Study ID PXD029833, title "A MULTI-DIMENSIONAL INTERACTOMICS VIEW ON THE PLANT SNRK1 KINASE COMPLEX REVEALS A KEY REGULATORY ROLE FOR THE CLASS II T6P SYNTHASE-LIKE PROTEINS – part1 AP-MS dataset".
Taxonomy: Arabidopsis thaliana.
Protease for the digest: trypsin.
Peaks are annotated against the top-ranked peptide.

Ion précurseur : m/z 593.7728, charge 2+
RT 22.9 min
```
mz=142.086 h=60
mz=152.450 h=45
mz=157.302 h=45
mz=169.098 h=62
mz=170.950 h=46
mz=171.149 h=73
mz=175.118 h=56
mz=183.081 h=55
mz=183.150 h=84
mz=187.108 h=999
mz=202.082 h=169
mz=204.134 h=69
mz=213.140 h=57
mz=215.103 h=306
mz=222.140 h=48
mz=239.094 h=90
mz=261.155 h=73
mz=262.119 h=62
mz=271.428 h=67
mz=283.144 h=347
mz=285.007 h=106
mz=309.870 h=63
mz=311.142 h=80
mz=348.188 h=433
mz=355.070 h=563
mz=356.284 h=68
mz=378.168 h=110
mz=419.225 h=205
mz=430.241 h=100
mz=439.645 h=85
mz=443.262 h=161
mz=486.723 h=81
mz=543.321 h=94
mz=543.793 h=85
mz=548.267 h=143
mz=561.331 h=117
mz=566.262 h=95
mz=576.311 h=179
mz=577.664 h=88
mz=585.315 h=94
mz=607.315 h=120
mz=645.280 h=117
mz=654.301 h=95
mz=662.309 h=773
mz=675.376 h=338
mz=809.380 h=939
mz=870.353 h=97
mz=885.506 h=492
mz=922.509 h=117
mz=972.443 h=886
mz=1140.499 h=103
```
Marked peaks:
mz,ion
187.108,a2
202.082,int SGG
204.134,y2
215.103,b2
261.155,y3
262.119,int FN
348.188,y4
378.168,b3
419.225,y5
486.723,y9 2+
548.267,y6
645.280,y7-NH3
662.309,y7
809.380,y8
972.443,y9
Top hit: DVYFNEASGGK
Chance of being right: 0.99
Formula: C52H75N13O19; Calculated mass: 1185.5302 Da; Share of listed intensity explained: 55%; Precursor neutral mass: 1185.531 Da; Order taken from the database: D1-V2, G10-K11